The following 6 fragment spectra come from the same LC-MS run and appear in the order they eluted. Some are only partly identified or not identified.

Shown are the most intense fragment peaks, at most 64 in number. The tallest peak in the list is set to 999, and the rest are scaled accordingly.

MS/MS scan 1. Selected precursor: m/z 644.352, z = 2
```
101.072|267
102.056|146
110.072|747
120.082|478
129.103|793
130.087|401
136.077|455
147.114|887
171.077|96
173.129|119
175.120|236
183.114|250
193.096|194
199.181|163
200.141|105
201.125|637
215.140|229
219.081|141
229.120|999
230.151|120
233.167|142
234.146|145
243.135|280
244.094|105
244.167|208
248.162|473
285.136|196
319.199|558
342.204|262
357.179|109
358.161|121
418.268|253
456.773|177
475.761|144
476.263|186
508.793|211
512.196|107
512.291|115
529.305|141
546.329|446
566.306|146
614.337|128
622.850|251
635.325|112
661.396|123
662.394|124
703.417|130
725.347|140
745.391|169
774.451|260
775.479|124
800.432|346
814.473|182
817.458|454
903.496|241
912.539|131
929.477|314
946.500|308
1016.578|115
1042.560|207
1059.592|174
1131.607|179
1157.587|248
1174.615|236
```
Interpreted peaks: 147.114 y(1)+ +K; 248.162 y(2)+ +T; 319.199 y(3)+ +A; 418.268 y(4)+ +V; 546.329 y(5)+ +Q; 703.417 y(6)+ +R(+0.98); 817.458 y(7)+ +N; 946.500 y(8)+ +E; 1059.592 y(9)+ +L; 1174.615 y(10)+ +D; 229.120 b(2)+ +ID; 342.204 b(3)+ +L; 129.103 y(1)-H2O+; 130.087 y(1)-NH3+; 230.151 y(2)-H2O+; 529.305 y(5)-NH3+; 800.432 y(7)-NH3+; 929.477 y(8)-NH3+; 1042.560 y(9)-NH3+; 1157.587 y(10)-NH3+; 725.347 b(6)-NH3+; 201.125 a(2)+; 215.140 int. LE-CO; 243.135 int. LE; 244.094 int. EN; 357.179 int. LEN; 358.161 int. DLE; 101.072 immonium Q; 102.056 immonium E
Sequences that fit:
  IDLENR(+0.98)QVATK, probability 0.90
  IDLENRQ(+0.98)VATK, probability 0.05
These differ only in where the modification sits.

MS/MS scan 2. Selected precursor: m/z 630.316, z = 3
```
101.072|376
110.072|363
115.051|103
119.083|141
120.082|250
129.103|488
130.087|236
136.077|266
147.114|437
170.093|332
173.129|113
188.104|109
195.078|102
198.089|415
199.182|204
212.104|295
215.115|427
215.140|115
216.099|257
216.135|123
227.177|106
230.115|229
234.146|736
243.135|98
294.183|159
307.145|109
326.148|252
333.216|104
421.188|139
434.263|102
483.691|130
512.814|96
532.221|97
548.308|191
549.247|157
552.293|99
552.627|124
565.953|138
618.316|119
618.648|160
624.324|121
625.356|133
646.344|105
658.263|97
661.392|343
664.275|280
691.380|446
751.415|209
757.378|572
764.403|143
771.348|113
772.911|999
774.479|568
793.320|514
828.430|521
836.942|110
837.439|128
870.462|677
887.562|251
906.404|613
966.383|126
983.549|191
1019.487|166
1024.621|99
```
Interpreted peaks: 147.114 y(1)+ +K; 234.146 y(2)+ +S; 333.216 y(3)+ +V; 434.263 y(4)+ +T; 548.308 y(5)+ +N; 661.392 y(6)+ +L; 774.479 y(7)+ +I; 887.562 y(8)+ +I; 1024.621 y(9)+ +H; 512.814 y(9)++; 691.380 y(12)++ +DQN; 772.911 y(13)++ +Y; 836.942 y(14)++ +Q; 115.051 b(2)+ +GG; 216.099 b(3)+ +T; 129.103 y(1)-H2O+; 130.087 y(1)-NH3+; 216.135 y(2)-H2O+; 625.356 y(11)-NH3++; 764.403 y(13)-NH3++; 828.430 y(14)-NH3++; 198.089 b(3)-H2O+; 326.148 b(4)-H2O+; 188.104 a(3)+; 624.324 precursor-NH3+++; 199.182 int. II-CO; 212.104 int. TQ-H2O; 227.177 int. II; 230.115 int. TQ; 101.072 immonium Q; 110.072 immonium H; 136.077 immonium Y; 837.439 y(14)++ 13C
Sequences that fit:
  GGTQYDQNHIILNTVSK as its M+1 isotope, probability 0.65
  GGTQ(+0.98)YDQNHIILNTVSK, probability 0.25
The extra dalton could be deamidation or an isotope peak.

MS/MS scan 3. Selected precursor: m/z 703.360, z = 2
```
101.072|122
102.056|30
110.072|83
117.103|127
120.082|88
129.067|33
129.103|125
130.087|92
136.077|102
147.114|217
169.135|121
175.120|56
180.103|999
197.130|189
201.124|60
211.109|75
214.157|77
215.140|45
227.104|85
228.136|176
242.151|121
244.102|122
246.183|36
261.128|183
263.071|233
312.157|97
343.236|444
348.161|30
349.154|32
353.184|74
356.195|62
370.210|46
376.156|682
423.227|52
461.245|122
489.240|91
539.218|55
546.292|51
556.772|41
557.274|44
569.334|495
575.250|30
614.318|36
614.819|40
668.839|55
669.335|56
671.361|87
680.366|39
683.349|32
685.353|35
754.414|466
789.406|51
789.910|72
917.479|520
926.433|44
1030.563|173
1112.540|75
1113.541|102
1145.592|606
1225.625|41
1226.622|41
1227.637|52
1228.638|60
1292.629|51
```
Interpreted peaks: 147.114 y(1)+ +K; 246.183 y(2)+ +V; 343.236 y(3)+ +P; 569.334 y(5)+ +PE; 754.414 y(7)+ +GQ; 917.479 y(8)+ +Y; 1030.563 y(9)+ +L; 1145.592 y(10)+ +D; 1292.629 y(11)+ +M(+15.99); 261.128 b(2)+ +IM(+15.99); 376.156 b(3)+ +D; 489.240 b(4)+ +L; 129.103 y(1)-H2O+; 130.087 y(1)-NH3+; 680.366 y(6)-NH3+; 197.130 b(2)-CH4SO+; 312.157 b(3)-CH4SO+; 348.161 a(3)+; 461.245 a(4)+; 671.361 precursor-CH4SO++; 227.104 int. PE; 263.071 int. M(+15.99)D; 349.154 int. YGQ; 423.227 int. PEPV; 539.218 int. M(+15.99)DLY; 101.072 immonium Q; 102.056 immonium E; 136.077 immonium Y
Sequences that fit:
  IM(+15.99)DLYGQPEPVK, probability 0.99

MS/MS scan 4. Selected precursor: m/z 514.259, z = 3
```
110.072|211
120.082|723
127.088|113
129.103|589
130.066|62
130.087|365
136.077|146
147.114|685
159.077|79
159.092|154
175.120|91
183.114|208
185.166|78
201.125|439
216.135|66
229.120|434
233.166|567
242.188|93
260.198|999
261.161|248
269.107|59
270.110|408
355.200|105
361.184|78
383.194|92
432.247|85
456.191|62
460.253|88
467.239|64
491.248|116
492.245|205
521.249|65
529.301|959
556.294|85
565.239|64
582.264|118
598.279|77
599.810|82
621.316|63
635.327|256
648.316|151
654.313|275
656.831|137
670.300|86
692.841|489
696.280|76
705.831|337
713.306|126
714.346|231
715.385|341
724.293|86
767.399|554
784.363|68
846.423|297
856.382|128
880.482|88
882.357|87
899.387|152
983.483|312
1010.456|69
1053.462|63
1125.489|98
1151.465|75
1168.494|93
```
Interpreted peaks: 147.114 y(1)+ +K; 260.198 y(2)+ +I; 432.247 y(4)+ +GD; 529.301 y(5)+ +P; 715.385 y(6)+ +W; 846.423 y(7)+ +M; 983.483 y(8)+ +H; 492.245 y(8)++; 556.294 y(9)++ +K; 599.810 y(10)++ +S; 635.327 y(11)++ +A; 692.841 y(12)++ +D; 130.087 y(1)-NH3+; 242.188 y(2)-H2O+; 129.103 a(1)+; 159.077 int. AS; 201.125 int. DI-CO; 216.135 int. SK; 229.120 int. DI; 269.107 int. HM; 270.110 int. PGD; 383.194 int. PGDI; 456.191 int. WPGD; 110.072 immonium H; 159.092 immonium W
Sequences that fit:
  (+43.01)-IDASKHMWPGDIK, probability 0.50
  (+43.01)-LDASKHMWPGDIK, probability 0.50
Mass alone cannot separate the I and L versions.

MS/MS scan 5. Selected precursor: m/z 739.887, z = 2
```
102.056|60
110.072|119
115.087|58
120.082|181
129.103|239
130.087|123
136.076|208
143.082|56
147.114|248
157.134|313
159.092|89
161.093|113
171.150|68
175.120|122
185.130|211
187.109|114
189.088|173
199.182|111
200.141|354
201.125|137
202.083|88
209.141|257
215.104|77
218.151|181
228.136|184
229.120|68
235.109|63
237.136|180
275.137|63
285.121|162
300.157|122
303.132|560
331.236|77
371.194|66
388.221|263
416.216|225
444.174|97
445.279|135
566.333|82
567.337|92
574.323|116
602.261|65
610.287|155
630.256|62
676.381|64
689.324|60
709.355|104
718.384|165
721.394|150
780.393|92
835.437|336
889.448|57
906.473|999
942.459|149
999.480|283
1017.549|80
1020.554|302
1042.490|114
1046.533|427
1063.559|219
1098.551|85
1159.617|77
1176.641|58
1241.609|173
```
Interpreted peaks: 147.114 y(1)+ +K; 218.151 y(2)+ +A; 331.236 y(3)+ +L; 445.279 y(4)+ +N; 574.323 y(5)+ +E; 721.394 y(6)+ +F; 835.437 y(7)+ +N; 906.473 y(8)+ +A; 1063.559 y(9)+ +R(+0.98); 1176.641 y(10)+ +I; 189.088 b(2)+ +TS; 303.132 b(3)+ +N; 416.216 b(4)+ +I; 129.103 y(1)-H2O+; 130.087 y(1)-NH3+; 200.141 y(2)-H2O+; 201.125 y(2)-NH3+; 889.448 y(8)-NH3+; 1046.533 y(9)-NH3+; 1159.617 y(10)-NH3+; 285.121 b(3)-H2O+; 161.093 a(2)+; 275.137 a(3)+; 388.221 a(4)+; 157.134 int. LA-CO; 185.130 int. LA; 202.083 int. SN; 228.136 int. NI; 102.056 immonium E; 120.082 immonium F
Sequences that fit:
  TSNIR(+0.98)ANFENLAK, probability 0.99

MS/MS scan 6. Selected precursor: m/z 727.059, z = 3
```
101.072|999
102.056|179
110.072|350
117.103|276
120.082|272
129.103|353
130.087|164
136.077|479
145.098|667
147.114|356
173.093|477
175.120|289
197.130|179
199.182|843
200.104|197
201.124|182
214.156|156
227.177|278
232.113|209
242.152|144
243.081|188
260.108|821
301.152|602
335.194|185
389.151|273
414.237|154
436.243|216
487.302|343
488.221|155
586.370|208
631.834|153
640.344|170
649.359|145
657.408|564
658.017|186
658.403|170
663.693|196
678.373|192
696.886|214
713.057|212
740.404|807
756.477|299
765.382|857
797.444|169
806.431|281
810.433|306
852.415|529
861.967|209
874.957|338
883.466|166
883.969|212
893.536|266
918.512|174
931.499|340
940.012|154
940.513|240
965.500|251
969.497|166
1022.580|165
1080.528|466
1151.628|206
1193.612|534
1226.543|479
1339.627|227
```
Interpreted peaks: 175.120 y(1)+ +R; 487.302 y(4)+ +AQL; 586.370 y(5)+ +V; 657.408 y(6)+ +A; 756.477 y(7)+ +V; 893.536 y(8)+ +H; 1022.580 y(9)+ +E; 1151.628 y(10)+ +E; 640.344 y(11)++ +Q; 696.886 y(12)++ +L; 740.404 y(13)++ +S; 883.466 y(15)++ +ER(+0.98); 940.012 y(16)++ +L; 173.093 b(2)+ +TA; 301.152 b(3)+ +Q; 414.237 b(4)+ +L; 631.834 y(11)-NH3++; 810.433 y(14)-NH3++; 874.957 y(15)-NH3++; 931.499 y(16)-NH3++; 145.098 a(2)+; 242.152 int. AVA; 101.072 immonium Q; 102.056 immonium E; 110.072 immonium H; 883.969 y(15)++ 13C; 940.513 y(16)++ 13C
Sequences that fit:
  TAQLER(+0.98)SLQEEHVAVAQLR, probability 0.98

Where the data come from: Sample origin: Homo sapiens. Sample conditions: material: saliva; clinical group: healthy. Digestion: trypsin. The peptide ions were fragmented by HCD.